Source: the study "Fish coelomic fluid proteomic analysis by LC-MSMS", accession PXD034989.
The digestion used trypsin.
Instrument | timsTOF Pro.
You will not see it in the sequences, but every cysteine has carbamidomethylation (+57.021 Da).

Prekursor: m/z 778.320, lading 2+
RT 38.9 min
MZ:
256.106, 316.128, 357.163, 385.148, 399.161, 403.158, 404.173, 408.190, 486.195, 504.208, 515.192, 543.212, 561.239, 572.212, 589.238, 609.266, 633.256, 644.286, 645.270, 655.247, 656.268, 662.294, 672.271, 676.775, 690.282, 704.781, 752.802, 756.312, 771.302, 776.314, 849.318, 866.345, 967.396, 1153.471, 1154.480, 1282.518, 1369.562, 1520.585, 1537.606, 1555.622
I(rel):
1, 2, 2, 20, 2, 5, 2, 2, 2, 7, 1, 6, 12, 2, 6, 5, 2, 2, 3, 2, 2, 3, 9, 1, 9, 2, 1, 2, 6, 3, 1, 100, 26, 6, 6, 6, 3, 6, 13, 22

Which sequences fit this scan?
WSEWTPCNSCTK
Confidence: 0.99
Alternatives: none found

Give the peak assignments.
256.11 b2-H2O+ | 316.13 internal EW | 385.15 y6++ | 403.16 b3+ | 408.19 y3+ | 504.21 internal SEWT | 561.24 a4+ | 589.24 b4+ | 609.27 y5+ | 633.26 y10-NH3++ | 662.29 a5+ | 672.27 b5-H2O+ | 676.78 y11-NH3++ | 690.28 b5+ | 849.32 y7-NH3+ | 866.35 y7+ | 967.40 y8+ | 1153.47 y9+ | 1154.48 y9+ 13C | 1282.52 y10+ | 1369.56 y11+ | 1555.62 p+

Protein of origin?
Complement component C9 (c9, P06682, Oncorhynchus mykiss), residues 24 to 35; number of other genes with the same peptide: 9.